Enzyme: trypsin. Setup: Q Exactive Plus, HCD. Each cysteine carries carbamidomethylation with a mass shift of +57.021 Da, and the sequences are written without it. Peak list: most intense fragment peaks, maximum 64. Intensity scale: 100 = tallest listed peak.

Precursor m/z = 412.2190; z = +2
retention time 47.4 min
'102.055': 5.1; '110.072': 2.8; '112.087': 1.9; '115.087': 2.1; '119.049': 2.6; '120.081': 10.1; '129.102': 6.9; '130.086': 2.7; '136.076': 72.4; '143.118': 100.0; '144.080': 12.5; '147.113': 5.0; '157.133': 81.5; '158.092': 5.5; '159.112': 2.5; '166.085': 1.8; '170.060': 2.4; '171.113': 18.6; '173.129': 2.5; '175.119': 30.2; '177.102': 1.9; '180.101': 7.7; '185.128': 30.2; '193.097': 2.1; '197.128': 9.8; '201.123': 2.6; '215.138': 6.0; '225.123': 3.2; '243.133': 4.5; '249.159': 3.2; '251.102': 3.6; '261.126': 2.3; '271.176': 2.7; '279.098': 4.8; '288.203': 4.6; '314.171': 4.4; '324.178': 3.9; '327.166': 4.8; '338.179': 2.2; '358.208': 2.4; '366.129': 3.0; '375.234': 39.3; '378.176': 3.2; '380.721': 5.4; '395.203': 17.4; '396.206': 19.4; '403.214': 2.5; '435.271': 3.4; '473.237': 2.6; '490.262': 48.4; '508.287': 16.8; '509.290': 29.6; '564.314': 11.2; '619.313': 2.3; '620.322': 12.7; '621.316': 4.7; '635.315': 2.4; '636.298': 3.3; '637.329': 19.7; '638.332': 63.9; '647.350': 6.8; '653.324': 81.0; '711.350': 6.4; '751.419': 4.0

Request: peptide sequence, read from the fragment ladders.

The precursor, m/z 412.2190 with charge state 2+, has neutral mass 822.423 Da.

y series from the C-terminal end, starting value H2O + H+ (19.018):
y1 175.119: +156.101 = R
y2 288.203: +113.084 = L/I
y3 375.234: +87.031 = S
y4 490.262: +115.028 = D
y5 653.324: +163.062 = Y
Spacing between the final y ion and MH+: 170.11 = possibly A + V, or G + L/I

Combined: <gap 170.11>YDSLR. These steps give only the mass of each gap. L = Leu or Ile.

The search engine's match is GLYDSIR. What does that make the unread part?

GL weighs 170.106, for the gap of 170.11.
Peptide mass: 822.424 Da (calculated).

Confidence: confident
Identified fragments: 112.087 Imm-R-NH3; 136.076 Imm-Y; 143.118 a2; 158.092 y1-NH3; 171.113 b2; 173.129 int. SI-CO; 175.119 y1; 201.123 int. SI; 251.102 int. YD-CO; 271.176 y2-NH3; 279.098 int. YD; 288.203 y2; 327.166 y5++; 358.208 y3-NH3; 366.129 int. YDS; 375.234 y3; 403.214 precursor-H2O++; 473.237 y4-NH3; 490.262 y4; 635.315 y5-H2O; 636.298 y5-NH3; 653.324 y5